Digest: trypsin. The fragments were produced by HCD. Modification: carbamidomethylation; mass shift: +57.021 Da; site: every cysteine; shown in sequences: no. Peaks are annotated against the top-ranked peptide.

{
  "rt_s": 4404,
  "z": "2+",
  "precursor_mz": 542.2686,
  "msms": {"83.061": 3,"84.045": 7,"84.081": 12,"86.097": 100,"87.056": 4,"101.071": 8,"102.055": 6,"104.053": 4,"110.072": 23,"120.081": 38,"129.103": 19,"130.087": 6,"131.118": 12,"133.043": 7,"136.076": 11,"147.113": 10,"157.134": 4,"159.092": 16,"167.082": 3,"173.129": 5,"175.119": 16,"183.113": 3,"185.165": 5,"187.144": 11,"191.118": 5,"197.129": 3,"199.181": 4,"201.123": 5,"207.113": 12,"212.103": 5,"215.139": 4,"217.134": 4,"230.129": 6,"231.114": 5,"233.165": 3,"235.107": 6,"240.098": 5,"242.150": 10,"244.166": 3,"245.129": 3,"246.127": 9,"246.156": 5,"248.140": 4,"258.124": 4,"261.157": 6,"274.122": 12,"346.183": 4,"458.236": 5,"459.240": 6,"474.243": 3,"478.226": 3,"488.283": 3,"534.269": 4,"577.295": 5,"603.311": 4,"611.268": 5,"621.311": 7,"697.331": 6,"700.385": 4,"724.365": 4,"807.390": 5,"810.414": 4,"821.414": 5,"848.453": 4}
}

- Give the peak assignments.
  y(1): 147.11
y(2): 261.16
y(4): 534.27
y(5): 697.33
y(6): 810.41
b(2): 274.12
y(1)-H2O: 129.10
y(1)-NH3: 130.09
a(2): 246.13
immonium K-NH3: 84.08
immonium L/I: 86.10
immonium N: 87.06
immonium C(cam): 133.04
immonium Y: 136.08
immonium W: 159.09

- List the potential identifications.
  ICIYSWNK
Confidence in the match: confident
Not ruled out: none

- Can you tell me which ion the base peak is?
  You are looking at immonium L/I at m/z 86.097, which corresponds to the immonium ion of leucine or isoleucine.

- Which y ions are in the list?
  y1, y2, y4, y5 and y6.